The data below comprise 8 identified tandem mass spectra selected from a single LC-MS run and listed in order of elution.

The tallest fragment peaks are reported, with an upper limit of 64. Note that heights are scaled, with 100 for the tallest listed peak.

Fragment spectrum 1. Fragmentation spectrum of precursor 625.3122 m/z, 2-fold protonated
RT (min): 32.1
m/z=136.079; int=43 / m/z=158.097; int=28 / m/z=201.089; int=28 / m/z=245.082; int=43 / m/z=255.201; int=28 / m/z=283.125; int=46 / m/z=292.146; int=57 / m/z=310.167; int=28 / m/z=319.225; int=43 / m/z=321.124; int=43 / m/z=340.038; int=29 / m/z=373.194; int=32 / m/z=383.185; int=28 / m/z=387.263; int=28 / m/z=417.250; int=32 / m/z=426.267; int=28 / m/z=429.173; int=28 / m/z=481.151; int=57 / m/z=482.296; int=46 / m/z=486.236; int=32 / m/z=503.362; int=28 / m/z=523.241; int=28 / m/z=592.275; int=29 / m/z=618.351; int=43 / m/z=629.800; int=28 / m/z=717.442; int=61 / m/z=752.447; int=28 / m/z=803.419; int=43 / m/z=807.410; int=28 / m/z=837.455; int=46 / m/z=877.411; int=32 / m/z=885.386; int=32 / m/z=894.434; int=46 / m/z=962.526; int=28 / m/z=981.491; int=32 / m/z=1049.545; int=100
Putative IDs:
* AESNMVDALTAK, fairly high, 90%
Identified fragments: 201.089 -> b2 | 618.351 -> y6 | 717.442 -> y7 | 962.526 -> y9 | 1049.545 -> y10

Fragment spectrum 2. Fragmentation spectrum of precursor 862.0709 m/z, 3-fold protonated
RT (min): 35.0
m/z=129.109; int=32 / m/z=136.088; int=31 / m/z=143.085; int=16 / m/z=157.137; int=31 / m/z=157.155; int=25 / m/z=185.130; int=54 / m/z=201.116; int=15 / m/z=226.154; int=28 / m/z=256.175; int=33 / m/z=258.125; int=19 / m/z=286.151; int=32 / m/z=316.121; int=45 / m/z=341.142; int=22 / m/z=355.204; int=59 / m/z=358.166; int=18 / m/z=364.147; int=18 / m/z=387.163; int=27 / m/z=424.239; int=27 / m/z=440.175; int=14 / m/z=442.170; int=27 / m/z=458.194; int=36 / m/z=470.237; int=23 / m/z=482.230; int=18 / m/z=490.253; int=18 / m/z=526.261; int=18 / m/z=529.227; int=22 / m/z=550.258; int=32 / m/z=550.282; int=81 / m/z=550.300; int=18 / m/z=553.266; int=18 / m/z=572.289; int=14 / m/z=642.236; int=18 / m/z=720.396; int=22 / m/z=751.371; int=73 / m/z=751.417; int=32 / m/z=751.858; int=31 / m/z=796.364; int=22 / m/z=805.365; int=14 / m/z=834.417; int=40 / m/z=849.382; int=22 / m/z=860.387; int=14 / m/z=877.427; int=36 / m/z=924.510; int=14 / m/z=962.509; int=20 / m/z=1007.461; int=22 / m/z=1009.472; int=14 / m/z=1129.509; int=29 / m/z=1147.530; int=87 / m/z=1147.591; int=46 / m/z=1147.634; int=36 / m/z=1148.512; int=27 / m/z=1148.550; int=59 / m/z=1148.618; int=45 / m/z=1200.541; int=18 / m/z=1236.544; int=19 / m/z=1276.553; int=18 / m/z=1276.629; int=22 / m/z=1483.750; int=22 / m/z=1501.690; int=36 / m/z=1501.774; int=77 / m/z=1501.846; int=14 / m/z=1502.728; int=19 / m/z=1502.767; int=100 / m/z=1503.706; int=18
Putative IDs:
* LAAADEAYYDPKEPSENGIGGGFGR, high, 99%
Identified fragments: 157.137 -> a2 | 185.130 -> b2 | 256.175 -> b3 | 355.204 -> PKE internal | 364.147 -> EAY internal | 482.230 -> y10²⁺ | 550.282 -> y6 | 553.266 -> b6-H2O | 720.396 -> y8 | 751.371 -> y15²⁺ | 805.365 -> b8 | 834.417 -> y9 | 1007.461 -> y19²⁺ | 1009.472 -> b19-NH3²⁺ | 1129.509 -> y21²⁺ | 1147.530 -> y12 | 1200.541 -> y23²⁺ | 1276.629 -> y13 | 1483.750 -> y15-H2O | 1501.774 -> y15 | 1502.767 -> y15+i

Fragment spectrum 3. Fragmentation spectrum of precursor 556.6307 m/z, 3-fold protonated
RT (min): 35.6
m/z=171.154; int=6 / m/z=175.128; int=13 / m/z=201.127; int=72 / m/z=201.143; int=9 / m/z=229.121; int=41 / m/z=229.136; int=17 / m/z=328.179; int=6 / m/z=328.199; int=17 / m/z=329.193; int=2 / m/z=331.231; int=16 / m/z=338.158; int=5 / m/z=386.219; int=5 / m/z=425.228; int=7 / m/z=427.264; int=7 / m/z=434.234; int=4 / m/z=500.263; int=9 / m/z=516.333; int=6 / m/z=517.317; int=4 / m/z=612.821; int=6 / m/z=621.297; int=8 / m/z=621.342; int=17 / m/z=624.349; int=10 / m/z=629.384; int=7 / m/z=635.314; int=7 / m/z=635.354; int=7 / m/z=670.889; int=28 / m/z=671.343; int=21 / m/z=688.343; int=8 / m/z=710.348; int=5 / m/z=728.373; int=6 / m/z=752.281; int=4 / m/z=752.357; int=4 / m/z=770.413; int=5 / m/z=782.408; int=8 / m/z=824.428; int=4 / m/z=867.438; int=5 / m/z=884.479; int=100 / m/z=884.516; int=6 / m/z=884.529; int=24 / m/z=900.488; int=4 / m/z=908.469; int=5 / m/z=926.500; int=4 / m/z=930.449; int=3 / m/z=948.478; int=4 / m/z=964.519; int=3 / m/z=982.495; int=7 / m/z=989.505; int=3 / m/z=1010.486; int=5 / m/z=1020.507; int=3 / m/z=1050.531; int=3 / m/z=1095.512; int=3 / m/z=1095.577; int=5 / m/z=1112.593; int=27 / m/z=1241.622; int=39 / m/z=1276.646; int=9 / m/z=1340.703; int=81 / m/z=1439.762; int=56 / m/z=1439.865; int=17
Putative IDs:
* DLVVEIDPVNNERR, high, 99%
Identified fragments: 201.127 -> a2 | 229.121 -> b2 | 328.179 -> b3 | 331.231 -> y2 | 427.264 -> b4 | 434.234 -> y7-NH3²⁺ | 500.263 -> y8²⁺ | 612.821 -> y10-NH3²⁺ | 621.297 -> y10²⁺ | 671.343 -> y5-NH3 | 688.343 -> y5 | 770.413 -> y6-NH3 | 867.438 -> y7-NH3 | 884.479 -> y7 | 982.495 -> y8-NH3 | 1095.577 -> y9-NH3 | 1112.593 -> y9 | 1241.622 -> y10 | 1340.703 -> y11 | 1439.762 -> y12

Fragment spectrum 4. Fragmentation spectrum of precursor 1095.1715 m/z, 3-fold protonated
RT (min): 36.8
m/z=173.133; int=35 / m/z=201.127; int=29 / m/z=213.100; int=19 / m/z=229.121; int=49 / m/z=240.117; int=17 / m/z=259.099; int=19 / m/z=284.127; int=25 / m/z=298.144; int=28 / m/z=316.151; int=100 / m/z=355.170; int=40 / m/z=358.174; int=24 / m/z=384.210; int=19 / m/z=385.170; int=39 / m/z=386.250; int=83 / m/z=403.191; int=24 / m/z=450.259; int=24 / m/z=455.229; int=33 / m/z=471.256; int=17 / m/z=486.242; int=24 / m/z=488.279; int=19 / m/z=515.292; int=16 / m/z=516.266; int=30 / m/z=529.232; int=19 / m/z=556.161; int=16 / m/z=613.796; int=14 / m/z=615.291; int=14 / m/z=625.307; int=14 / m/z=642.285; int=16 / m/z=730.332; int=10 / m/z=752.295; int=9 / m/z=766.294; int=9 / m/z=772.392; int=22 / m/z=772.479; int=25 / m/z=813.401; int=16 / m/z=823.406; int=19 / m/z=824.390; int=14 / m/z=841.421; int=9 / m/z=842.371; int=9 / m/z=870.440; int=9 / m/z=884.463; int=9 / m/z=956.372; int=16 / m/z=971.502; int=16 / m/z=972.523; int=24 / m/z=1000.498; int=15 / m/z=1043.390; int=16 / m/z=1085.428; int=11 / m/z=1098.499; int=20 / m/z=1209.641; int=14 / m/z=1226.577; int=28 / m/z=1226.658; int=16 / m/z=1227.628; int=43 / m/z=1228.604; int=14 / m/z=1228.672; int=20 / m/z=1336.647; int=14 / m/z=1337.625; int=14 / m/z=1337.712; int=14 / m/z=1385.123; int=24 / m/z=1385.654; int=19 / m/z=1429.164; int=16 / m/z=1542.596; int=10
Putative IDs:
* SLDLSPDAAVEEEDEAEEQPEVEEKEPAAK, fairly high, 90%
Identified fragments: 173.133 -> a2 | 201.127 -> b2 | 284.127 -> PDA internal | 298.144 -> b3-H2O | 316.151 -> b3 | 386.250 -> y4 | 488.279 -> a5 | 515.292 -> y5 | 516.266 -> b5 | 613.796 -> y11²⁺ | 772.392 -> y7 | 870.440 -> b9 | 884.463 -> y8-NH3 | 1000.498 -> y9 | 1098.499 -> b11 | 1209.641 -> y11-NH3 | 1226.658 -> y11 | 1227.628 -> b12 | 1336.647 -> y12-H2O | 1337.625 -> y12-NH3 | 1385.123 -> b25²⁺

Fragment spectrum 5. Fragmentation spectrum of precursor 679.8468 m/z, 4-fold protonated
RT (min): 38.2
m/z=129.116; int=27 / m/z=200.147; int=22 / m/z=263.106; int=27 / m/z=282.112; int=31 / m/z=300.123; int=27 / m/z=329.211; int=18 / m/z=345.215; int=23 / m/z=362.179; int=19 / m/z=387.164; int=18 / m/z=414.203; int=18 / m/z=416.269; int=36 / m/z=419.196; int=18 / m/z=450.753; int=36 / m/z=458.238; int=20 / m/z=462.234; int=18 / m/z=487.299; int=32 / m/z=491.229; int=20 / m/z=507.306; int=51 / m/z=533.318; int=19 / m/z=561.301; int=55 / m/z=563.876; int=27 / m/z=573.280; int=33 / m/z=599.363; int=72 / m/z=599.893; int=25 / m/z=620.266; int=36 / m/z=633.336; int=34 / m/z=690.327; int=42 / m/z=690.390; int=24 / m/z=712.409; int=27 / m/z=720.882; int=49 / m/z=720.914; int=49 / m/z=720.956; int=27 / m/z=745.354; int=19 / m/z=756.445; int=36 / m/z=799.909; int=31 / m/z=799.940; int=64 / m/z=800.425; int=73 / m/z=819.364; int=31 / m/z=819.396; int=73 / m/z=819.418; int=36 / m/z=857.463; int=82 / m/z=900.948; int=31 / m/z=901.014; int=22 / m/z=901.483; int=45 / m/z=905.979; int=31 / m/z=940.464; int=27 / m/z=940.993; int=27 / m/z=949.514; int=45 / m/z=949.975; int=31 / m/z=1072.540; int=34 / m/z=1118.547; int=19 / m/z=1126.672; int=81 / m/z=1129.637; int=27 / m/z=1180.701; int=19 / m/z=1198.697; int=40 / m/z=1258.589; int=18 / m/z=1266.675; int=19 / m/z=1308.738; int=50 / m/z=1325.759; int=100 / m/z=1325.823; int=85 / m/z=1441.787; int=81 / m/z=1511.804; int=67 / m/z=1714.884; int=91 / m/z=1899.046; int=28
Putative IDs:
* AKFDVEEPSDSADQALLREQAAIGR, high, 99%
Identified fragments: 129.116 -> Imm-R | 200.147 -> b2 | 263.106 -> FD internal | 282.112 -> PSD-H2O internal | 300.123 -> PSD internal | 329.211 -> b3-H2O | 345.215 -> y3 | 362.179 -> FDV internal | 416.269 -> y4 | 450.753 -> y8²⁺ | 462.234 -> b4 | 487.299 -> y5 | 507.306 -> y9²⁺ | 533.318 -> a5 | 561.301 -> b5 | 599.363 -> y11²⁺ | 633.336 -> y18³⁺ | 690.327 -> b6 | 712.409 -> y13-NH3²⁺ | 720.914 -> y13²⁺ | 756.445 -> y14²⁺ | 799.940 -> y15²⁺ | 819.396 -> b7 | 857.463 -> y16²⁺ | 900.948 -> y17²⁺ | 940.464 -> y18-H2O²⁺ | 940.993 -> y18-NH3²⁺ | 949.514 -> y18²⁺ | 1118.547 -> b10 | 1126.672 -> y10 | 1180.701 -> y11-NH3 | 1258.589 -> b12-H2O | 1308.738 -> y12-NH3 | 1325.759 -> y12 | 1511.804 -> y14

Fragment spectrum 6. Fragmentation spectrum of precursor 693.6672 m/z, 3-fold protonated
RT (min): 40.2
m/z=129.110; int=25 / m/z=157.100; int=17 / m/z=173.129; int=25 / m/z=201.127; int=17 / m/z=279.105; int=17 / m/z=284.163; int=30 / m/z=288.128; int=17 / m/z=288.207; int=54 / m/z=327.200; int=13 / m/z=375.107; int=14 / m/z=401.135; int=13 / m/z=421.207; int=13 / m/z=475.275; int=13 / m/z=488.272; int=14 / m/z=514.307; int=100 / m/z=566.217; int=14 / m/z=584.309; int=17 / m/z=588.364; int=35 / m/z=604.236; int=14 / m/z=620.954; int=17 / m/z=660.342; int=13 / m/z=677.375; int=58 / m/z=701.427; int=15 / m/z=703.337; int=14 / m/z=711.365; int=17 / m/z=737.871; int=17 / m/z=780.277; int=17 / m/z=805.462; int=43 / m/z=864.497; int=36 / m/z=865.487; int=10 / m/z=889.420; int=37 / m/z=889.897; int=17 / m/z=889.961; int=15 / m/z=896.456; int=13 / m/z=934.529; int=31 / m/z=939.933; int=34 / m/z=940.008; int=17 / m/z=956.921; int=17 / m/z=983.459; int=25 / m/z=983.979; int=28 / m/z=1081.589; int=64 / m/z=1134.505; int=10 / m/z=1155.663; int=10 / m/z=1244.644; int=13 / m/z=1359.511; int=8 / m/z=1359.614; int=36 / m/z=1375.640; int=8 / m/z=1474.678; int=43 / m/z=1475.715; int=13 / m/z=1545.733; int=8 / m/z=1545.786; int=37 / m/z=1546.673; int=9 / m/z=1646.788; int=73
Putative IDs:
* ISTMTADDYFEKYPELR, high, 99%
Identified fragments: 173.129 -> a2 | 201.127 -> b2 | 279.105 -> DY internal | 284.163 -> b3-H2O | 288.207 -> y2 | 421.207 -> EKY internal | 514.307 -> y4 | 660.342 -> y5-NH3 | 677.375 -> y5 | 737.871 -> y11²⁺ | 805.462 -> y6 | 889.420 -> y14²⁺ | 934.529 -> y7 | 939.933 -> y15²⁺ | 983.459 -> y16²⁺ | 1081.589 -> y8 | 1244.644 -> y9 | 1474.678 -> y11 | 1545.733 -> y12 | 1646.788 -> y13

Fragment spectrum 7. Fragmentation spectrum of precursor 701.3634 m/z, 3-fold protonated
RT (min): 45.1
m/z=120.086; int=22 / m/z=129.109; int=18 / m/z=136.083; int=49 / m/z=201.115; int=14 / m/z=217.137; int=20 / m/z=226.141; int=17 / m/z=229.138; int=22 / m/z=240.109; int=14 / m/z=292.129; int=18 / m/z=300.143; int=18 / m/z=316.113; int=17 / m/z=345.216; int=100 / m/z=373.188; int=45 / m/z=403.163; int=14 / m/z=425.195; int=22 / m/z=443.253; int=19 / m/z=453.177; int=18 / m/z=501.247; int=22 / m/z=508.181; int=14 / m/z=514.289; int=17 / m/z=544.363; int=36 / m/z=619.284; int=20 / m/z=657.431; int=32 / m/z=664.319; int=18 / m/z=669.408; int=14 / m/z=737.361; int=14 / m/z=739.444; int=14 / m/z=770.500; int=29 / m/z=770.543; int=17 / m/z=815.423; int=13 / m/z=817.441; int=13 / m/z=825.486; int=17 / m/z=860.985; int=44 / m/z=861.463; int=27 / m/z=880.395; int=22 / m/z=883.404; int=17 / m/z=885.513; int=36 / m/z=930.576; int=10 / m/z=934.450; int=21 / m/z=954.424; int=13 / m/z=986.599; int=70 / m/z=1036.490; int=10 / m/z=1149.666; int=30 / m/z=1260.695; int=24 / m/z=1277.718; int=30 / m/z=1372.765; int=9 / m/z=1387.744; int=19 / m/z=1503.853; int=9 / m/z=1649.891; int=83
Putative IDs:
* FSM(+15.99)APFQQYTDLLAKPTK, high, 99%
Identified fragments: 292.129 -> QY internal | 345.216 -> y3 | 373.188 -> PFQ internal | 403.163 -> SM(+15.99)AP internal | 443.253 -> TDLL internal | 453.177 -> b4 | 501.247 -> PFQQ internal | 544.363 -> y5 | 657.431 -> y6 | 664.319 -> PFQQY internal | 770.500 -> y7 | 860.985 -> y15²⁺ | 885.513 -> y8 | 934.450 -> y16²⁺ | 986.599 -> y9 | 1149.666 -> y10 | 1260.695 -> y11-NH3 | 1277.718 -> y11 | 1387.744 -> y12-H2O | 1649.891 -> y14

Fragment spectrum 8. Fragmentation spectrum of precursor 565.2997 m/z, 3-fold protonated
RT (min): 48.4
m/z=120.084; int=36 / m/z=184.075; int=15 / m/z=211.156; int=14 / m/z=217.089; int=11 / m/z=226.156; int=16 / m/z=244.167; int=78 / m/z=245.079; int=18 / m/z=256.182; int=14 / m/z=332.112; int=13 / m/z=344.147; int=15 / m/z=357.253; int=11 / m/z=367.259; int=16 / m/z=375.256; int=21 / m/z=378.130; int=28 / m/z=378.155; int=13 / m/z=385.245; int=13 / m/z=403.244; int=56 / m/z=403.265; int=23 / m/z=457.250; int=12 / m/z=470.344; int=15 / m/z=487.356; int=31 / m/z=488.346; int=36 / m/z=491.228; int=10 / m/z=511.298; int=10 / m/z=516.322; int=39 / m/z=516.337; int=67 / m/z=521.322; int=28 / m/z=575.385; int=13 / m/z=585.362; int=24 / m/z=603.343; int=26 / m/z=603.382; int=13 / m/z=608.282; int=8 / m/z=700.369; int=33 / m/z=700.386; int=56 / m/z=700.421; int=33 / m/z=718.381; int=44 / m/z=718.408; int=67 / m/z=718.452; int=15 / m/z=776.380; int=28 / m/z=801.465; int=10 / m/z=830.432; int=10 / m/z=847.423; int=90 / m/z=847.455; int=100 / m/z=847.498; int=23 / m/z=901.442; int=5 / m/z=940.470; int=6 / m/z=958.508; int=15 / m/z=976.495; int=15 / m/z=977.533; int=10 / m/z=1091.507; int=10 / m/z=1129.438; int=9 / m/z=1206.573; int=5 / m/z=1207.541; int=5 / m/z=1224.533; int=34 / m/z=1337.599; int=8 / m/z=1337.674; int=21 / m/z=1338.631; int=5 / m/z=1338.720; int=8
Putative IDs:
* RVFISDEFDDLLPK, high, 99%
Identified fragments: 226.156 -> y2-H2O | 244.167 -> y2 | 245.079 -> DE internal | 256.182 -> b2 | 332.112 -> SDE internal | 344.147 -> DDL internal | 357.253 -> y3 | 375.256 -> a3 | 378.130 -> FDD internal | 385.245 -> b3-H2O | 403.244 -> b3 | 470.344 -> y4 | 516.322 -> b4 | 585.362 -> y5 | 603.343 -> b5 | 700.369 -> b6-H2O | 700.386 -> y6 | 718.381 -> b6 | 830.432 -> b7-NH3 | 847.423 -> b7 | 847.455 -> y7 | 958.508 -> y8-H2O | 976.495 -> y8 | 1091.507 -> y9 | 1206.573 -> b10-H2O | 1207.541 -> b10-NH3 | 1224.533 -> b10 | 1337.674 -> b11

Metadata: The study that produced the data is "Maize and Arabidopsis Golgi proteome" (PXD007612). The study covers Arabidopsis thaliana and Zea mays. The study compares the proteomes of ER and Golgi membranes isolated by flotation centrifugation from etiolated maize coleoptiles and young Arabidopsis leaves, focusing on cell wall synthesis enzymes. Maize Golgi membranes were further separated by free-flow electrophoresis into fractions to examine how the proteins are distributed across them. Protease used: trypsin. The instrument was TripleTOF 5600.